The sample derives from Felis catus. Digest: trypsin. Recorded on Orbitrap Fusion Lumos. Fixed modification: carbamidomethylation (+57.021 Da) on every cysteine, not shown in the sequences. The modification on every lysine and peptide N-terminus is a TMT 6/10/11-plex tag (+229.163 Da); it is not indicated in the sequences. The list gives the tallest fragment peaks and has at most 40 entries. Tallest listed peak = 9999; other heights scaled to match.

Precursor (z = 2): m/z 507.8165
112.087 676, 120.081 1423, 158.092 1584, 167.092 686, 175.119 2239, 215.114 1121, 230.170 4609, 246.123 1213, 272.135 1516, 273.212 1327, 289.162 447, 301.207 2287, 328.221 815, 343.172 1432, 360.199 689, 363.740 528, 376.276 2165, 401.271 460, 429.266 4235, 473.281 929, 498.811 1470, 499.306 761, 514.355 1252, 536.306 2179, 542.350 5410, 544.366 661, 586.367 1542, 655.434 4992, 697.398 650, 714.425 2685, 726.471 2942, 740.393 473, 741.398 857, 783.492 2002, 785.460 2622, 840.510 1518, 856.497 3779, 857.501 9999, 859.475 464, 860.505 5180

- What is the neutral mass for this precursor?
  Multiplying (m/z − 1.00728) by 2 gives a neutral mass of 1013.618 Da.

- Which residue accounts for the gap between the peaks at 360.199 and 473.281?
  Between the peaks lies a gap of 113.082, matching leucine or isoleucine (L/I), for which the residue mass is 113.084.

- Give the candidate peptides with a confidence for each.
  {"AQILAGGR": 0.99}

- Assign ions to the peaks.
  y1+ +R	175.119
y3+ +GG	289.162
y4+ +A	360.199
y5+ +L	473.281
y6+ +I	586.367
y7+ +Q	714.425
b1+ +A	301.207
b2+ +Q	429.266
b3+ +I	542.350
b4+ +L	655.434
b5+ +A	726.471
b6+ +G	783.492
b7+ +G	840.510
y1-NH3+	158.092
y2-NH3+	215.114
y3-NH3+	272.135
y4-NH3+	343.172
y7-NH3+	697.398
a1+	273.212
a2+	401.271
a3+	514.355
precursor-H2O++	498.811
precursor-NH3++	499.306
Imm-R-NH3	112.087
tag ion	230.170